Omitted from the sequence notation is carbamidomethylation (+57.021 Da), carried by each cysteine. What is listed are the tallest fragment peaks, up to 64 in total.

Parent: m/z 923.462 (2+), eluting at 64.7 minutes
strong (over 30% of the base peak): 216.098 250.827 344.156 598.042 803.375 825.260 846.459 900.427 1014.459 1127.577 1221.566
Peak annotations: [(803.38, "y6"), (900.43, "y7"), (1014.46, "y8"), (216.10, "b2"), (344.16, "b3")]
Possible identities:
- TNQVIYLNPPIEECR (0.90)
Mods: only the fixed ones
Elemental formula: C80H128N22O26S
Matched intensity: 59%
Bonds covered: 5 of 14
Source protein: Cytoplasmic dynein 1 heavy chain 1 (DYNC1H1, Q14204)
Position in protein: 965-979
Organism: Homo sapiens
Neutral mass: 1844.909 Da

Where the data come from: Sample origin: Homo sapiens. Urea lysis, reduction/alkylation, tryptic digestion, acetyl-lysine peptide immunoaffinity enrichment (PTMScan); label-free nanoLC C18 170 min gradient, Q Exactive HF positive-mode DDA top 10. The sample: strain: SGBS; material: differentiating adipocytes (cells); treatment: adipogenic differentiation; extract: acetyl-lysine immunoaffinity enriched peptides. Proteolysis was carried out with trypsin. The experiment used Q Exactive HF as its mass spectrometer.